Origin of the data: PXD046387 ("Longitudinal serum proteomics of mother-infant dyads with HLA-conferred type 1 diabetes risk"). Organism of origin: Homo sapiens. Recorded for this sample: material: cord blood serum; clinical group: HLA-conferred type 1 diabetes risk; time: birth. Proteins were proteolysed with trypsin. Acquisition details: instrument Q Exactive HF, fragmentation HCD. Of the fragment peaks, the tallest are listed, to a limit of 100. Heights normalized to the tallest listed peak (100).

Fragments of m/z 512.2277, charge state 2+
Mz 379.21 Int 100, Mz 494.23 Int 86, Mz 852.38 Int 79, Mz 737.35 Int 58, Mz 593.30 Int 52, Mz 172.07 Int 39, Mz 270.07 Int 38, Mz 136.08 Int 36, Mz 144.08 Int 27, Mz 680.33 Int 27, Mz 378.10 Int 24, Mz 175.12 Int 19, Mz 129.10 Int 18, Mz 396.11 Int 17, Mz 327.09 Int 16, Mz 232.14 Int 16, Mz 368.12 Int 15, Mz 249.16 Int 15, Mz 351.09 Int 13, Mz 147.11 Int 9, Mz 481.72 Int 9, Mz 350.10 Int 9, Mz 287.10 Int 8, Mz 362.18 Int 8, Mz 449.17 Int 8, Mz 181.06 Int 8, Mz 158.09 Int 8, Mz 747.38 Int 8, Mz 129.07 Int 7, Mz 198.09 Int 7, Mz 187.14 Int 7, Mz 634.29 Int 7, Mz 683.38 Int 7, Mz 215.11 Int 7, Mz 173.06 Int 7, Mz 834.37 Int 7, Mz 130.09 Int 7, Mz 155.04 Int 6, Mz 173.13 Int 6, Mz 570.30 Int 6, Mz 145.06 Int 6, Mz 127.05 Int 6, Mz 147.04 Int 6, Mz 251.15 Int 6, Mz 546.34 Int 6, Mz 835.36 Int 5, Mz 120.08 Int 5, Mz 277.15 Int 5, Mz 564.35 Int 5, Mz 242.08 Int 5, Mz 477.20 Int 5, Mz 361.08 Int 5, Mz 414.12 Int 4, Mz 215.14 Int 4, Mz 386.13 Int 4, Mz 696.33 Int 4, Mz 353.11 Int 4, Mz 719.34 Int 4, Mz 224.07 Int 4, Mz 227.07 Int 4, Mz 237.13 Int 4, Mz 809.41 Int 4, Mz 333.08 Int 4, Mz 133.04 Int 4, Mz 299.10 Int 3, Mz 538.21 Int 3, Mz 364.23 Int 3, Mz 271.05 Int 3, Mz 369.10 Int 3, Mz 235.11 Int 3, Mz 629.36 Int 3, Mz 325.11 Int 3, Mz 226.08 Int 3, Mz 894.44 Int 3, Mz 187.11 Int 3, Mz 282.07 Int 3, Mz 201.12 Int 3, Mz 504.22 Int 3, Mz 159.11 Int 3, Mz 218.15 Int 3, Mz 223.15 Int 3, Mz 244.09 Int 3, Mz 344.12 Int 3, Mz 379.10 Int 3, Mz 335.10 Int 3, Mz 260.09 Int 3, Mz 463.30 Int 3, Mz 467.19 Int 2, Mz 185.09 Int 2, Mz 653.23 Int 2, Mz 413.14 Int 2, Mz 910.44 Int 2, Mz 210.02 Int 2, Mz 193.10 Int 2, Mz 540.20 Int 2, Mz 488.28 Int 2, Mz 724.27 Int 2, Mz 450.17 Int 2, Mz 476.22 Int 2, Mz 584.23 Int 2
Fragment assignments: 175.12: y(1), 232.14: y(2), 379.21: y(3), 494.23: y(4), 593.30: y(5), 680.33: y(6), 737.35: y(7), 852.38: y(8), 172.07: b(1), 287.10: b(2), 344.12: b(3), 158.09: y(1)-NH3, 215.11: y(2)-NH3, 362.18: y(3)-NH3, 476.22: y(4)-H2O, 477.20: y(4)-NH3, 719.34: y(7)-H2O, 834.37: y(8)-H2O, 270.07: b(2)-NH3, 327.09: b(3)-NH3, 413.14: b(4)-H2O, 414.12: b(4)-NH3, 144.08: a(1), 127.05: int GS-H2O, 145.06: int GS, 159.11: int SV-CO, 173.06: int DG, 187.11: int SV, 242.08: int DGS-H2O, 260.09: int DGS, 120.08: F immonium
Best candidate: [Carbamyl]-QDGSVDFGR, 0.80
Neutral mass: 1022.441 Da